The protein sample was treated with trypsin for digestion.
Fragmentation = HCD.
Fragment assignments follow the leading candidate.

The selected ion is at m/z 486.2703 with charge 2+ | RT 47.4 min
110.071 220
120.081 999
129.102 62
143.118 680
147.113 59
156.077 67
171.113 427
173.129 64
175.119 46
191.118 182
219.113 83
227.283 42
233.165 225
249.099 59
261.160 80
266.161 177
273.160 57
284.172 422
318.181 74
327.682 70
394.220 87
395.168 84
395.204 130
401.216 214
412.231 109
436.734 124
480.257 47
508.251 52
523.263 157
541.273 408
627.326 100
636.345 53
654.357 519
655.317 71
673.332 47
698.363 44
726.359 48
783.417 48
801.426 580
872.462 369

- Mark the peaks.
  147.113: y1+ +K
284.172: y2+ +H
412.231: y3+ +Q
541.273: y4+ +E
654.357: y5+ +L
327.682: y5++
801.426: y6+ +F
401.216: y6++
872.462: y7+ +A
436.734: y7++
171.113: b2+ +VA
318.181: b3+ +F
129.102: y1-H2O+
266.161: y2-H2O+
394.220: y3-H2O+
395.204: y3-NH3+
523.263: y4-H2O+
636.345: y5-H2O+
783.417: y6-H2O+
143.118: a2+
191.118: internal AF-CO
219.113: internal AF
233.165: internal FL-CO
261.160: internal FL
395.168: internal EQH
508.251: internal LEQH
110.071: imm H
120.081: imm F

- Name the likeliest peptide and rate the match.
  VAFLEQHK
Confidence in the match: high

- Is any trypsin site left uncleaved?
  The peptide contains none.

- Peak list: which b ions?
  b2 and b3.

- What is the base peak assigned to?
  Identity of m/z 120.081: imm F - the immonium ion of phenylalanine.